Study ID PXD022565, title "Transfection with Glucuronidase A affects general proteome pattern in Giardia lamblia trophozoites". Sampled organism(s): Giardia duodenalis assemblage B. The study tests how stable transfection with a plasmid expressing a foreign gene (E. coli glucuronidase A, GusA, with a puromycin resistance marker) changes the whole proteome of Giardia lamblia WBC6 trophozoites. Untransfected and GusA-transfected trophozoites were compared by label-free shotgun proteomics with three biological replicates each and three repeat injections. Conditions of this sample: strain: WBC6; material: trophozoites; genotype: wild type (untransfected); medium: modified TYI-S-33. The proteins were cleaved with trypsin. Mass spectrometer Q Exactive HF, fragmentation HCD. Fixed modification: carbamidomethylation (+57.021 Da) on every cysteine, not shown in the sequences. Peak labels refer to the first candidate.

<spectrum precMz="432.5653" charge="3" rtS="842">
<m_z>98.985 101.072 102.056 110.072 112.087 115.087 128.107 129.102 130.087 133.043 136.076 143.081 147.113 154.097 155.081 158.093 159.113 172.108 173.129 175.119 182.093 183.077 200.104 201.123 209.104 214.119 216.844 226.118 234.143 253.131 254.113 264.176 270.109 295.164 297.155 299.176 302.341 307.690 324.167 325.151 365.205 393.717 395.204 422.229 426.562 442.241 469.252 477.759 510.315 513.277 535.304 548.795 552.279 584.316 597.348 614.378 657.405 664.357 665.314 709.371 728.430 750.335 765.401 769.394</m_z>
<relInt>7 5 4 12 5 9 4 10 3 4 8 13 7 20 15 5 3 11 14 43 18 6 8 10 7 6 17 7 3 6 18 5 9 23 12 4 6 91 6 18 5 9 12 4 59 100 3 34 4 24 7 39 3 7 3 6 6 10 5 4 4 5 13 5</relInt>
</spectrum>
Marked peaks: a1 101.07 | imm(R-NH3) 112.09 | internal AA-CO 115.09 | internal AA 143.08 | internal PG 155.08 | y1-NH3 158.09 | a2 172.11 | y1 175.12 | b2-H2O 182.09 | b2-NH3 183.08 | b2 200.10 | internal AAA 214.12 | internal APG 226.12 | b3-H2O 253.13 | b3-NH3 254.11 | y4++ 264.18 | internal PGD 270.11 | internal AAPG 297.16 | y5-NH3++ 299.18 | y5++ 307.69 | b4-H2O 324.17 | b4-NH3 325.15 | y6++ 365.21 | y7++ 393.72 | b5-H2O 395.20 | precursor-H2O+++ 426.56 | y8++ 442.24 | y9-NH3++ 469.25 | y9++ 477.76 | y4-NH3 510.32 | y10++ 513.28 | y11++ 548.80 | b12-H2O++ 552.28 | y12++ 584.32 | y5-NH3 597.35 | y5 614.38 | y7-NH3 769.39
Leading candidate: QAAAAPGDSPVRR [99%]
Chemical formula: C53H90N20O18 | Calculated monoisotopic mass: 1294.6742 Da | Error: -0.1 ppm | Backbone bonds with an ion: 10 of 12 | Order not fixed by the main ion series: P10-R12